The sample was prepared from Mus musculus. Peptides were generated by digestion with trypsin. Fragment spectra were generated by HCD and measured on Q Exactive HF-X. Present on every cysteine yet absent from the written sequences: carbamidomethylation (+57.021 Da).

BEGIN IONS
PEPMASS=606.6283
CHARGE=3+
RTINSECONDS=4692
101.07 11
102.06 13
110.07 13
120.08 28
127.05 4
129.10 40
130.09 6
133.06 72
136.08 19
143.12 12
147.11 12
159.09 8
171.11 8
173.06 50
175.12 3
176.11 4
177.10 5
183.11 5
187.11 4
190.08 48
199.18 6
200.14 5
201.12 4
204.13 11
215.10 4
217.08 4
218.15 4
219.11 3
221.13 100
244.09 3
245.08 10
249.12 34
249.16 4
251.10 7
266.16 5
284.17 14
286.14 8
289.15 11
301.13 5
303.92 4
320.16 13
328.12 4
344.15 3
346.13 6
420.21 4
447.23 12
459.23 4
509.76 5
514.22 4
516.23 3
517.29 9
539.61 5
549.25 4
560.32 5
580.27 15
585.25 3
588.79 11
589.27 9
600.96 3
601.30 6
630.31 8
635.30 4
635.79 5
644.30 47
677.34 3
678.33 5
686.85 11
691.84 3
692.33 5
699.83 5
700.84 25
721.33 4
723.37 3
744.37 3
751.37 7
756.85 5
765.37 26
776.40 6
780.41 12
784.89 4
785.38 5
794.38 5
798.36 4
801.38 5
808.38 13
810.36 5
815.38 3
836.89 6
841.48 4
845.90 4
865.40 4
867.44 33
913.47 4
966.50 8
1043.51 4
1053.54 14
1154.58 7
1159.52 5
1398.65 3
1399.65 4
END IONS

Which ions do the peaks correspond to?
101.07: imm(Q) | 102.06: imm(E) | 110.07: imm(H) | 133.06: y1 | 136.08: imm(Y) | 159.09: imm(W) | 173.06: y2-NH3 | 183.11: b2-NH3 | 190.08: y2 | 200.14: b2 | 286.14: int(EVG) | 289.15: y3 | 580.27: b9(2+) | 635.30: y11(2+) | 635.79: b10-NH3(2+) | 644.30: b10(2+) | 677.34: b5 | 691.84: b11-H2O(2+) | 692.33: b11-NH3(2+) | 700.84: b11(2+) | 756.85: b12-NH3(2+) | 765.37: b12(2+) | 776.40: b6 | 913.47: b7

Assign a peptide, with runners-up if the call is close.
KAYWQVHMDQLEVGN
Match confidence: firm
Looks chimeric with: TFAVDETSVSGYIYHK (3+, m/z 606.30): 147.11: y1 | 249.12: b2 | 284.17: y2 | 320.16: b3 | 447.23: y3 | 560.32: y4 | 780.41: y6 | 867.44: y7 | 966.50: y8 | 1053.54: y9 | 1154.58: y10 | 1398.65: y12